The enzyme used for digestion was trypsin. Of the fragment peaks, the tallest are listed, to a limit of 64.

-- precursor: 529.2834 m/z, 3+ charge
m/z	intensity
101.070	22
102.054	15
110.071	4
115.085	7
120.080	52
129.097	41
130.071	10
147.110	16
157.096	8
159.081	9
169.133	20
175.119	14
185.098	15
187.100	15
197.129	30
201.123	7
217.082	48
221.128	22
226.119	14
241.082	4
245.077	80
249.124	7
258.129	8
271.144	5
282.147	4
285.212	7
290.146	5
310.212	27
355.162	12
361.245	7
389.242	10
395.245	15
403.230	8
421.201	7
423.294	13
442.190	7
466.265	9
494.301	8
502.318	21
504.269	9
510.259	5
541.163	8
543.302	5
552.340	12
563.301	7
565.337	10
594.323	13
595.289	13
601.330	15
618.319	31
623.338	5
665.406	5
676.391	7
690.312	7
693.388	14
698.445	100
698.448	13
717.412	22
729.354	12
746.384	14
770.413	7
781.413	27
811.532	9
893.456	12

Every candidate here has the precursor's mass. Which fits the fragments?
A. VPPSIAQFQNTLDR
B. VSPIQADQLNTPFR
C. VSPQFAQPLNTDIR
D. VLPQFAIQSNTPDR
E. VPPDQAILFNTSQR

Pick A, VPPSIAQFQNTLDR. Matched b and y ions per candidate: 11 for A, 1 for B, 4 for C, 3 for D and 2 for E.

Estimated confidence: 99%
Fragment assignments: 101.070 immonium Q, 120.080 immonium F, 169.133 a2, 175.119 y1, 197.129 b2, 282.147 int PPS, 290.146 y2, 403.230 y3, 466.265 int PPSIA, 494.301 b5, 504.269 y4, 565.337 b6, 594.323 y10-18^2, 618.319 y5, 693.388 b7, 729.354 y6-17, 746.384 y6, 893.456 y7